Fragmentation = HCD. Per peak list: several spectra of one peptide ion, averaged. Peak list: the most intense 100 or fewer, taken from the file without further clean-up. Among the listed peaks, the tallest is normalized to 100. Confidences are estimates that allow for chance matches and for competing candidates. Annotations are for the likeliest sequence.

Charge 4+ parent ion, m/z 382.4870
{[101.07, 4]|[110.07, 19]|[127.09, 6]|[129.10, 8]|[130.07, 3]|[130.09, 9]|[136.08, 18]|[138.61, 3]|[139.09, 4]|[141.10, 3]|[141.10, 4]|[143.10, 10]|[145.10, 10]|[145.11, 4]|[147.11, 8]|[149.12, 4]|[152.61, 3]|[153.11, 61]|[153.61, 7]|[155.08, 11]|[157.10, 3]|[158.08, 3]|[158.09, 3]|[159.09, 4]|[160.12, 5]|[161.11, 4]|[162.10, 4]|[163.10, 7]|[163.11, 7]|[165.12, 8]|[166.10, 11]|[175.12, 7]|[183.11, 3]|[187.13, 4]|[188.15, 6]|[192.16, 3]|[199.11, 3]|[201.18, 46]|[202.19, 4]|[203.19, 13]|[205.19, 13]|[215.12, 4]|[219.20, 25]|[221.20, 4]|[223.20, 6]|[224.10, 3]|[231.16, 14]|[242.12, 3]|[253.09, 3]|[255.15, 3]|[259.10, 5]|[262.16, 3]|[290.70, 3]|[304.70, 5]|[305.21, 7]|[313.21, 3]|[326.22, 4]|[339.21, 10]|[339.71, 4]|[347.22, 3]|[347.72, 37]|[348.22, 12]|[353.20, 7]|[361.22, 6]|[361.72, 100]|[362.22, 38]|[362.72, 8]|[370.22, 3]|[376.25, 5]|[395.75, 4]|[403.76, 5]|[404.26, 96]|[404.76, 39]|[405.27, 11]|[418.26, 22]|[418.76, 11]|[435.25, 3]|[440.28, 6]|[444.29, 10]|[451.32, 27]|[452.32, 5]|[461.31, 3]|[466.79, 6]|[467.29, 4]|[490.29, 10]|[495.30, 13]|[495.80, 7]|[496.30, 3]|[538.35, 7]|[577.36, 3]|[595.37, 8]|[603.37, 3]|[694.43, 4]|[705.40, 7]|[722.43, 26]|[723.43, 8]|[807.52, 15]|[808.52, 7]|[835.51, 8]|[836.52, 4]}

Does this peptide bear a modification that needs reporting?
Yes, the peptide carries an iTRAQ 8-plex tag on the N-terminus and an iTRAQ 8-plex tag on K8.

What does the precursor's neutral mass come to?
Using (m/z − 1.00728) × 4, the mass is 1525.919 Da.

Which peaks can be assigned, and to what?
b(3)²⁺ (361.72), b(3)²⁺+i (362.22), y(1) (451.32), b(3) (722.43), b(4)²⁺ (418.26), a(4) (807.52), b(1)²⁺ (231.16), b(6)²⁺ (495.30), b(4)²⁺+i (418.76), b(3)²⁺+2i (362.72), b(3)+i (723.43), b(4) (835.51), y(3) (595.37), y(2) (538.35), b(3)-NH3 (705.40), cleaved tag (305.21), b(6)²⁺+i (495.80), a(4)+i (808.52), b(3)-NH3²⁺ (353.20), b(5)²⁺ (466.79), y(1)+i (452.32), b(2)²⁺ (304.70), a(3) (694.43), b(5)²⁺+i (467.29), b(4)+i (836.52), b(6)²⁺+2i (496.30), PGS internal (242.12), b(1) (461.31), PGS-H2O internal (224.10), y(3)-H2O (577.36)

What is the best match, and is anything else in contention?
[iTRAQ8plex]-RFNIPGSK[iTRAQ8plex] (prob. 0.99)

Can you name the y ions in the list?
y1, y2 and y3.

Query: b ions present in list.
b1, b2, b3, b4, b5 and b6.

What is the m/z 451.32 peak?
m/z 451.32 is y(1): the last residue (K), charge 1+.